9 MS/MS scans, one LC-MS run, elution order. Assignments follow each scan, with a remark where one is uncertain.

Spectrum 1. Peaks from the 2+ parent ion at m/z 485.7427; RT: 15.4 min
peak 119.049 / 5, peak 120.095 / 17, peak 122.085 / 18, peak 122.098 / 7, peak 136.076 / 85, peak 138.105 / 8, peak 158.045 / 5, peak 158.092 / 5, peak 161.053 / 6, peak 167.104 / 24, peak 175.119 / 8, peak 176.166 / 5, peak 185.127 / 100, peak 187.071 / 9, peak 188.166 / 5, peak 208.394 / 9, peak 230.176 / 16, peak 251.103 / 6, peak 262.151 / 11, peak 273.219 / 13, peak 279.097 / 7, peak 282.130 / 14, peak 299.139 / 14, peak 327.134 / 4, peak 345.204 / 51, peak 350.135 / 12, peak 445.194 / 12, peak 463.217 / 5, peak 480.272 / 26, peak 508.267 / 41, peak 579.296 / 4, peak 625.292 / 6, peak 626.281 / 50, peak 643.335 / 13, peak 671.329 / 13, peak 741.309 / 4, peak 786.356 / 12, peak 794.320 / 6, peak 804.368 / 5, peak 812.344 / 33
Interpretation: none found

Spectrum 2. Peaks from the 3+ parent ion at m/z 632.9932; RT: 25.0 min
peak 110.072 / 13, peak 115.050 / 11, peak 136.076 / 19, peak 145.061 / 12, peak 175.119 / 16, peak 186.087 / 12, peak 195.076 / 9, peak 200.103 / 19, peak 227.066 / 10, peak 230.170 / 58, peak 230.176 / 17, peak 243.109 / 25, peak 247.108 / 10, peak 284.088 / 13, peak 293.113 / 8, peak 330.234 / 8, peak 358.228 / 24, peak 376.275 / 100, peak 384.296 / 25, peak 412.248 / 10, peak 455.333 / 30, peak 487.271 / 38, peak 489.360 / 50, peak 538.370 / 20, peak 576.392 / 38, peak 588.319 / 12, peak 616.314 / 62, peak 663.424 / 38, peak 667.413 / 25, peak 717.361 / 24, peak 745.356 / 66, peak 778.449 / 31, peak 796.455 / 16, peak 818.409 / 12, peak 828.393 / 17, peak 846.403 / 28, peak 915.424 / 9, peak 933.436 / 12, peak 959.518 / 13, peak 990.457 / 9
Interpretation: unassigned

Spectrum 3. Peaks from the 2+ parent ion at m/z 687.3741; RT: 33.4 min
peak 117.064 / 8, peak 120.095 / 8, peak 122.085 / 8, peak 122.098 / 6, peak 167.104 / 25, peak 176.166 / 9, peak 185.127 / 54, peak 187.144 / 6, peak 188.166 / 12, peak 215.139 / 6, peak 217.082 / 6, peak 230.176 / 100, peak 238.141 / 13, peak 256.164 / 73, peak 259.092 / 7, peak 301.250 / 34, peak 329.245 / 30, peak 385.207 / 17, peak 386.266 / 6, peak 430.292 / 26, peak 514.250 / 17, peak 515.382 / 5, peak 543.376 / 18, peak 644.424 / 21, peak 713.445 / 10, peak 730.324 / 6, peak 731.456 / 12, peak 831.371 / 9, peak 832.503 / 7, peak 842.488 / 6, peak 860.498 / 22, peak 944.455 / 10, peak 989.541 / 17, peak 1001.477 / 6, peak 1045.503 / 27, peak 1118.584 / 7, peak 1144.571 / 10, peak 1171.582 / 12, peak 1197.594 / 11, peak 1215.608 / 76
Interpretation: no confident match

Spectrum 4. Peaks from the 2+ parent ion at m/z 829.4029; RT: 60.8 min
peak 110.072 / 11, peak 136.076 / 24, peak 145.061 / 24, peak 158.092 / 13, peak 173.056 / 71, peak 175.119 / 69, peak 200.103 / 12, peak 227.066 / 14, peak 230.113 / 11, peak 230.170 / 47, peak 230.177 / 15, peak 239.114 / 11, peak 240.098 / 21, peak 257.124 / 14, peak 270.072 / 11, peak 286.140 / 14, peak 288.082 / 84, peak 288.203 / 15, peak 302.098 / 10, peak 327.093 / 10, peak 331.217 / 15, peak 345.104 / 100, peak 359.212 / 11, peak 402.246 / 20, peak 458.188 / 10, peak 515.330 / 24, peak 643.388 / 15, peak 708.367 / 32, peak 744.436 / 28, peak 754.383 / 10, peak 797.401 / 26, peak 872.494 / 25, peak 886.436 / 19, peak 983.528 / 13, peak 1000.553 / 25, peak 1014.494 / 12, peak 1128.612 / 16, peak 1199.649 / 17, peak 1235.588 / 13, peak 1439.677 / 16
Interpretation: (+229.16)-EM(+15.99)ESIDQYIER
Estimated confidence: 0.45
Next best: n/a
Annotated peaks:
| m/z | ion |
|---|---|
| 136.076 | imm Y |
| 158.092 | y1-NH3 |
| 175.119 | y1 |
| 230.170 | intact tag |
| 331.217 | a1 |
| 359.212 | b1 |
| 708.367 | y5 |
| 797.401 | parent-CH4SO²⁺ |
| 886.436 | b6-CH4SO |
| 1014.494 | b7-CH4SO |
| 1235.588 | y10-CH4SO |

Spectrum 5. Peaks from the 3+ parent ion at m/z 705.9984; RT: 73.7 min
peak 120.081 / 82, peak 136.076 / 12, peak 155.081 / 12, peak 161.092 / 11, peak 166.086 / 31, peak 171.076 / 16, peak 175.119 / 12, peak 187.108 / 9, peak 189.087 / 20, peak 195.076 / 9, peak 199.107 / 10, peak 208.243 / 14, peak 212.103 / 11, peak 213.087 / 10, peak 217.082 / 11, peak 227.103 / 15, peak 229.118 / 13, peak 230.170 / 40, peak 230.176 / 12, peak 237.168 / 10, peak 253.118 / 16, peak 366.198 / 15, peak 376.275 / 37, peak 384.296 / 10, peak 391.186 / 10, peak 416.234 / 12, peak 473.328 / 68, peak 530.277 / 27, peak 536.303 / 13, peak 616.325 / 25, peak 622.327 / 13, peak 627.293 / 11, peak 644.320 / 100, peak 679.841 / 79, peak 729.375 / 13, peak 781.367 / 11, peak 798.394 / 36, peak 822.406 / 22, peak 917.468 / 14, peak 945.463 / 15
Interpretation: not identified

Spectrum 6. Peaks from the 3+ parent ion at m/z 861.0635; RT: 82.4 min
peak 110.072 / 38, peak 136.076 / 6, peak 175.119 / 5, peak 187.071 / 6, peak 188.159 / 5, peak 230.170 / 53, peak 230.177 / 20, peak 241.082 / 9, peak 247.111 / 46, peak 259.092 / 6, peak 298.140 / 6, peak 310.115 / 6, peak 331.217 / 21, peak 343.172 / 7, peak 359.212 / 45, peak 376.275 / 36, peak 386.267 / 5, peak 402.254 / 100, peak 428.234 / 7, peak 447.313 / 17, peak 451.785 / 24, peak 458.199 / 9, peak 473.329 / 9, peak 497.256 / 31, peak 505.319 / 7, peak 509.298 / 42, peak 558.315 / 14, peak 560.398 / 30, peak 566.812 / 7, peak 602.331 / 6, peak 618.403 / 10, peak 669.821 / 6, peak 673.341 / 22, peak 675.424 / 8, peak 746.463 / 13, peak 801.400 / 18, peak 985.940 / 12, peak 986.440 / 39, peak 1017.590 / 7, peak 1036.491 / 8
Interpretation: no peptide assigned

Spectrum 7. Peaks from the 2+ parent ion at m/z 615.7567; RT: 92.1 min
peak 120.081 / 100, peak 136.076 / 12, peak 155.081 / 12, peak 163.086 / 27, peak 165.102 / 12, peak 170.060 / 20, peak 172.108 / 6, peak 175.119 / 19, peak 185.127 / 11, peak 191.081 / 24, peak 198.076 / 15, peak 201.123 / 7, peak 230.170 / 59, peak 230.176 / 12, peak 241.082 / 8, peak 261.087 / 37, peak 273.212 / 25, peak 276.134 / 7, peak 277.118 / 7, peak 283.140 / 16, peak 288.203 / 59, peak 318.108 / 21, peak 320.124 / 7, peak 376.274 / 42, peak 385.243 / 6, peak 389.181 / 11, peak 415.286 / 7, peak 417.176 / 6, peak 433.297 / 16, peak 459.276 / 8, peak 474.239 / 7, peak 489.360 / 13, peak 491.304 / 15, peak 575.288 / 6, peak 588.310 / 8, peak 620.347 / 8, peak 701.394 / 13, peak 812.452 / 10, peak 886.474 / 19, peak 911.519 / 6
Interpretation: no reliable match

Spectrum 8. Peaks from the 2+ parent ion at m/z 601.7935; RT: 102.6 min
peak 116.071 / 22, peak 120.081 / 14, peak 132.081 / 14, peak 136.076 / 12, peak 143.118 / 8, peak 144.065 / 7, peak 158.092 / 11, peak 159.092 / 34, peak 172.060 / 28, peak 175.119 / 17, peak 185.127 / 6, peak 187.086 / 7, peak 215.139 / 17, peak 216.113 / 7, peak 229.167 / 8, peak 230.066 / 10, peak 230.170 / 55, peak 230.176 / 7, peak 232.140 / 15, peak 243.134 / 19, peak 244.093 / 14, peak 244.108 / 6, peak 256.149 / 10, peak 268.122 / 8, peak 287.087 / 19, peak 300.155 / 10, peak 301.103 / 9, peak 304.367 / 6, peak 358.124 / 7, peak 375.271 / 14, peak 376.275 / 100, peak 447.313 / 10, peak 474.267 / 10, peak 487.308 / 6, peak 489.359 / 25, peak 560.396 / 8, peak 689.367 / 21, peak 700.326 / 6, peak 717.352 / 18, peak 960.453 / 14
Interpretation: (+42.01)-EIDNQTWVR
Estimated confidence: 0.40
Next best: n/a
Annotated peaks:
| m/z | ion |
|---|---|
| 144.065 | a1 |
| 158.092 | y1-NH3 |
| 159.092 | imm W |
| 172.060 | b1 |
| 175.119 | y1 |
| 689.367 | y5 |

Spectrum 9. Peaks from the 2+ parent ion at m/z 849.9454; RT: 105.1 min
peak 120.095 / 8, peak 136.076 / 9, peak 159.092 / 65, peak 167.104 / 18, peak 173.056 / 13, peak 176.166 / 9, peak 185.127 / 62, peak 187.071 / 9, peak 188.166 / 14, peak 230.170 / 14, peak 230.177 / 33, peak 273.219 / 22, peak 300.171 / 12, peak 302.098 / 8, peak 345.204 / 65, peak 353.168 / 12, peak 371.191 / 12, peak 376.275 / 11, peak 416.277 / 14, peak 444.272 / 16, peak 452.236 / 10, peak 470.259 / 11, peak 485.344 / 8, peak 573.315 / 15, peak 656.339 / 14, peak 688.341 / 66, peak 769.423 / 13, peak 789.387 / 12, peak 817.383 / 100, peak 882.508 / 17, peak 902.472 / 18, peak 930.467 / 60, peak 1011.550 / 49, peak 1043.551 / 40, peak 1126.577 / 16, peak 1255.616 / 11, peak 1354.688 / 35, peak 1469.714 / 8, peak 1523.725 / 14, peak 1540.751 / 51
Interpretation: not identified

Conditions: Sample species: Homo sapiens. Enzyme used for proteolysis: trypsin. Instrument and fragmentation method: Q Exactive HF, HCD.